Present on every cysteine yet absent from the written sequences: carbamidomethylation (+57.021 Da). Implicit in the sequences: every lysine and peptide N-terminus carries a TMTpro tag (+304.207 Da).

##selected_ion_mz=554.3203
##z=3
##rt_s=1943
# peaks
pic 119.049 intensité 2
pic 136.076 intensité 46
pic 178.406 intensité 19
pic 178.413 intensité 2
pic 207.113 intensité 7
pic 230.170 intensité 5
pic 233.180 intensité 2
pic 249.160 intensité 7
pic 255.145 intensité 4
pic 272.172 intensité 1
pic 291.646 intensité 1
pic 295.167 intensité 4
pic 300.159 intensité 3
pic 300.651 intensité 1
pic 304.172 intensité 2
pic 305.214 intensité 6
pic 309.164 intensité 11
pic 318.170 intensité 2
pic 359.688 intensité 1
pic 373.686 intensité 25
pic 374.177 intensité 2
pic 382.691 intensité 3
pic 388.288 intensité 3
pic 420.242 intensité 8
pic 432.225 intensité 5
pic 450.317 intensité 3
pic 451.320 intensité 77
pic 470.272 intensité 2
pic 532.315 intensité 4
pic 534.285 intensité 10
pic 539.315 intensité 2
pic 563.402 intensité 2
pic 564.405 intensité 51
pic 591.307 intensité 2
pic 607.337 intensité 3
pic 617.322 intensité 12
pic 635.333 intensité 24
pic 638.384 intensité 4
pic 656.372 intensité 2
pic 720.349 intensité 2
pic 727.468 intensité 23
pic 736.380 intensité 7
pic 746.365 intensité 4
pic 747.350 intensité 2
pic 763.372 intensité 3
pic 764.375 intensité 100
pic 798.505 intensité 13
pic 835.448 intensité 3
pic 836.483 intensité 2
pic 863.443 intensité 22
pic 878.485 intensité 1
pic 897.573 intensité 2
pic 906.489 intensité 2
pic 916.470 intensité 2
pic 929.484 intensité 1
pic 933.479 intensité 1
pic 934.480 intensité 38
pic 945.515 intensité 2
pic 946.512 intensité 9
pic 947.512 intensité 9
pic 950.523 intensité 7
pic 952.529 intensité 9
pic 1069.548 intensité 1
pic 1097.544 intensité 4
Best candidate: DNTEVAYLK
Conf.: 99%
Close rivals: n/a
Mods: only the fixed ones
Elemental formula: C62[13C]14H123N13[15N]4O23
Calculated mass: 1659.9329 Da
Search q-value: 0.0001
Source protein: Insulin-degrading enzyme (IDE, P14735)
Residues: 921-929
Marked peaks: 764.375 = b4, 451.320 = y1, 564.405 = y2, 136.076 = Y immonium, 934.480 = b6, 635.333 = b3, 727.468 = y3, 863.443 = b5, 798.505 = y4, 617.322 = b3-H2O, 534.285 = b2, 420.242 = b1, 736.380 = a4, 305.214 = intact tag, 746.365 = b4-H2O, 1097.544 = b7, 835.448 = a5, 607.337 = a3, 906.489 = a6, 897.573 = y5, 747.350 = b4-NH3, 916.470 = b6-H2O, 1069.548 = a7

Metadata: Organism of origin: Homo sapiens. The proteins underwent trypsin digestion. Mass spectrometer: Orbitrap Fusion Lumos. Fragmentation method: HCD.